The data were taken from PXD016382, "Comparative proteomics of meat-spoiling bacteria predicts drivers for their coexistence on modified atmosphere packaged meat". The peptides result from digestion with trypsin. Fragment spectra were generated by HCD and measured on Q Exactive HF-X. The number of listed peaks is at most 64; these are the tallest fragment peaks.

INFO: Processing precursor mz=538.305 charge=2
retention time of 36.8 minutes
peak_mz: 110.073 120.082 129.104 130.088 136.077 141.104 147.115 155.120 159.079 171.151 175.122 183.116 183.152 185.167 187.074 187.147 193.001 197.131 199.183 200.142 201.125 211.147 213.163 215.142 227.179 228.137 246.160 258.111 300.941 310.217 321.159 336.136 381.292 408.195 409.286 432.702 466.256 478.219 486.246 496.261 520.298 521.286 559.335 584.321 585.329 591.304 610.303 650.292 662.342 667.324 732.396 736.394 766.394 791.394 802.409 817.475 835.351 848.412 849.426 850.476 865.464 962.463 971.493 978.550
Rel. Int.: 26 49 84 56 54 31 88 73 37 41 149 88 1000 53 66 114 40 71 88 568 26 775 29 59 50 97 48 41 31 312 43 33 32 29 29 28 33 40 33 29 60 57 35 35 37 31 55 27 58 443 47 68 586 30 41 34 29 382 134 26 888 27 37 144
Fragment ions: 175.122 y1, 496.261 y4, 610.303 y5, 667.324 y6, 766.394 y7, 865.464 y8, 978.550 y9, 211.147 b2, 310.217 b3, 409.286 b4, 650.292 y6-NH3, 183.152 a2, 381.292 a4, 185.167 internal IV-CO, 213.163 internal IV, 136.077 imm. Y
Best match: PIVVGNTYGR
Conf.: 99%
PTMs: none | Molecular formula: C48H78N14O14 | Calculated monoisotopic mass: 1074.5822 Da | Intensity explained: 58% | Bond coverage: 7 of 9 | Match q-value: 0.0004 | Neutral mass: 1074.595 Da | Termini: one end was not made by the enzyme | Order taken from the database: T7-G9